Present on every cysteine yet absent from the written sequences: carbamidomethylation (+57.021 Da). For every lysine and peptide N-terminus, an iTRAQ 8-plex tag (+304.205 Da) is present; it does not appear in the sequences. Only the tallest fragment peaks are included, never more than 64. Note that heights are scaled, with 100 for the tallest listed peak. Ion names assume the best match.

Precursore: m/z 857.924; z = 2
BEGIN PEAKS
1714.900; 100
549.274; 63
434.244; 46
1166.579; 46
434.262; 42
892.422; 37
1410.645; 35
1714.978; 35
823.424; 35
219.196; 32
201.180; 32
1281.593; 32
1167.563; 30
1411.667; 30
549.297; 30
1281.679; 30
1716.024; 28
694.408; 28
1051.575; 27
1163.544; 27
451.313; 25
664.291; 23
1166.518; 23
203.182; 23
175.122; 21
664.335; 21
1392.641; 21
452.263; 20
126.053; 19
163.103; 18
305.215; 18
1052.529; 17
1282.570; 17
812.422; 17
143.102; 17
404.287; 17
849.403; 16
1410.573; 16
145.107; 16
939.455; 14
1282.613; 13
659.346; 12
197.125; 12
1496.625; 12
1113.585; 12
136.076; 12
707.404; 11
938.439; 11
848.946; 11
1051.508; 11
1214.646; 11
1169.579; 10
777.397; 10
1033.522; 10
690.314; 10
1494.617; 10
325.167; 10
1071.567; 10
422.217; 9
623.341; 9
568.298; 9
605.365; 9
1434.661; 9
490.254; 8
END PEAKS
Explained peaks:
175.122: y_1+
623.341: y_5+
823.424: y_7+
1166.579: y_10+
1281.593: y_11+
434.262: b_1+
549.274: b_2+
777.397: b_4+
892.422: b_5+
1163.544: b_8+
1033.522: y_9-H2O+
849.403: precursor-NH3++
136.076: Imm-Y
305.215: intact tag
Leading candidate: EN[+0.9840]DLDEAALYTR (90%)
Modified residues: deamidation on N2; Molecular formula: C66[13C]7H115N18[15N]O28; Calculated monoisotopic mass: 1713.8364 Da; Cleavages seen: 7 of 11; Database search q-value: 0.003; Precursor neutral mass: 1713.833 Da; Residues whose order the peaks leave open: D3-L4, E6-A7, L9-T11

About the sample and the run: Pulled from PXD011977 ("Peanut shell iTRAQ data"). Organism of origin: Arachis hypogaea. The enzyme used for digestion was trypsin. Run on TripleTOF 5600.